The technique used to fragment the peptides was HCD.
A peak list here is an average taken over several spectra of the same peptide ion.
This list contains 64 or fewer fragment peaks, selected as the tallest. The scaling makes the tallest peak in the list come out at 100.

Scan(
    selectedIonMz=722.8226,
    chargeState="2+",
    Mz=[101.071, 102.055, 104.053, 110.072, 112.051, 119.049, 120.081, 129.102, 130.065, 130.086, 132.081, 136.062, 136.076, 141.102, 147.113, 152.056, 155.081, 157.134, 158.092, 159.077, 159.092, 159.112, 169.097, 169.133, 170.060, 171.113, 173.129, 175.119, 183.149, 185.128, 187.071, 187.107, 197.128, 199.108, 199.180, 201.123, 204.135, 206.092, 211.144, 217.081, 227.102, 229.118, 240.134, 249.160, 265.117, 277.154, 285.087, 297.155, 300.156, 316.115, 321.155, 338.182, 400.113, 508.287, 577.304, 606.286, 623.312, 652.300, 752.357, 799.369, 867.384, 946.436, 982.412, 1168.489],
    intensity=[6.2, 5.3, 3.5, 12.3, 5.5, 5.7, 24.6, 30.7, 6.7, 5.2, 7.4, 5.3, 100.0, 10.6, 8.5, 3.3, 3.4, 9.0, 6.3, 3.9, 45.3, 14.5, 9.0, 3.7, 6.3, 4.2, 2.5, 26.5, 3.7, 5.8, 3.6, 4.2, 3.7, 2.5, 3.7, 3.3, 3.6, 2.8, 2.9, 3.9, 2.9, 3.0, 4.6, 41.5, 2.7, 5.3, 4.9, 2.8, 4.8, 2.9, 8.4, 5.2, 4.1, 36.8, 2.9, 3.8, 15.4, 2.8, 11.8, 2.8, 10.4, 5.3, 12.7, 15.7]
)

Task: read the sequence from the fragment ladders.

The 2+ precursor ion, m/z 722.8226, has neutral mass 1443.631 Da.

y ions in order from the C-terminus, measured from water plus a proton (19.018):
y1 175.119: +156.101 = R
y2 338.182: +163.063 = Y
y4 508.287: +170.105 = possibly A + V, or G + L/I
y5 623.312: +115.025 = perhaps D
y6 752.357: +129.045 = E
y7 867.384: +115.027 = D
y8 982.412: +115.028 = D
y9 1168.489: +186.077 = W
From the last y ion up to MH+: 276.15 = possibly L/I + Y

So far the sequence reads <276.15>WDDE<115.025><170.105>YR, with masses in place of the unread parts.

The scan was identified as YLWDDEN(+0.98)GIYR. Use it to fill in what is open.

276.15 Da is YL, whose residues add up to 276.147.
115.025 Da is N(+0.98), whose residues add up to 115.027.
170.105 Da is GI, whose residues add up to 170.106.
The peptide's calculated mass is 1443.631 Da.

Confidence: confident, 99%
Ions assigned:
- 102.055: Imm-E
- 136.076: Imm-Y
- 158.092: y1-NH3
- 159.092: Imm-W
- 171.113: internal-GI
- 175.119: y1
- 249.160: a2
- 277.154: b2
- 321.155: y2-NH3
- 338.182: y2
- 508.287: y4
- 606.286: y5-NH3
- 623.312: y5
- 752.357: y6
- 867.384: y7
- 982.412: y8
- 1168.489: y9